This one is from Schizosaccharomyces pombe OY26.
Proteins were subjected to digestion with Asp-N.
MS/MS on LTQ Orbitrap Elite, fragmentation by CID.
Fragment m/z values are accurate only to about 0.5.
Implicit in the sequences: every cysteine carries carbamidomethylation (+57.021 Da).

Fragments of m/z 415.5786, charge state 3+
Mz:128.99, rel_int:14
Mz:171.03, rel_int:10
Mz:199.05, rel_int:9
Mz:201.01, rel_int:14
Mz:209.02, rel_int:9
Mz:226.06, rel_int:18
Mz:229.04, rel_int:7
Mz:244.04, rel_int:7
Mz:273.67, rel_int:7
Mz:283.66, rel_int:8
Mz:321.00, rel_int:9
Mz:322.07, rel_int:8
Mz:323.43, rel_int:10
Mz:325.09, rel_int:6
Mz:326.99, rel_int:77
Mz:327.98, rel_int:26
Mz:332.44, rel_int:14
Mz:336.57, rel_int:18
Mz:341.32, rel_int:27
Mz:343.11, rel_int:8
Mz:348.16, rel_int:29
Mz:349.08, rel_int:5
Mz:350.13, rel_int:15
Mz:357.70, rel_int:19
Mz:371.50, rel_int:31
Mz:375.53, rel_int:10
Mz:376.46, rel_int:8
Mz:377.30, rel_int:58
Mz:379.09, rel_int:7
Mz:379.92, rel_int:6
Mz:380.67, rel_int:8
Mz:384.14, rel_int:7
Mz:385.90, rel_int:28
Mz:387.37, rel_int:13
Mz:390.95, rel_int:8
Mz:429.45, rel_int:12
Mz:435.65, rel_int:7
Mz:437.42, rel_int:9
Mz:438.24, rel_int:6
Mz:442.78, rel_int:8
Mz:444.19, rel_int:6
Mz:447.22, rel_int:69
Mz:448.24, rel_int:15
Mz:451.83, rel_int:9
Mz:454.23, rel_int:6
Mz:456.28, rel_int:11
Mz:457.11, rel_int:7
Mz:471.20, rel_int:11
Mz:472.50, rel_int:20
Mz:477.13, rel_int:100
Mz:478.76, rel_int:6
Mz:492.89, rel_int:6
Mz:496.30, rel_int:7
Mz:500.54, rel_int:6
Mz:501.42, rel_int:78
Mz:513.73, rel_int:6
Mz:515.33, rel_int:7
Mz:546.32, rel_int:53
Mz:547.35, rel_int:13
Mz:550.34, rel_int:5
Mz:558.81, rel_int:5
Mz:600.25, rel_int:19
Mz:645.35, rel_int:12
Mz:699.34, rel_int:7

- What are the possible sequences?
  DKVEKVVVSNK
Posterior probability: 99%

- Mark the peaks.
  348.16 -> y3 +SNK; 447.22 -> y4 +V; 546.32 -> y5 +V; 273.67 -> y5++; 645.35 -> y6 +V; 323.43 -> y6++; 387.37 -> y7++ +K; 451.83 -> y8++ +E; 501.42 -> y9++ +V; 377.30 -> y10+++ +K; 343.11 -> b3 +DKV; 600.25 -> b5 +EK; 699.34 -> b6 +V; 350.13 -> b6++; 226.06 -> b2-H2O; 454.23 -> b4-H2O; 341.32 -> b6-H2O++; 444.19 -> a4; 448.24 -> y4 iso1; 547.35 -> y5 iso1

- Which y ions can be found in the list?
  y3, y4, y5, y6, y7, y8, y9 and y10.

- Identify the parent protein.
  Heat shock protein 90 homolog (swo1, P41887), residues 556 to 566.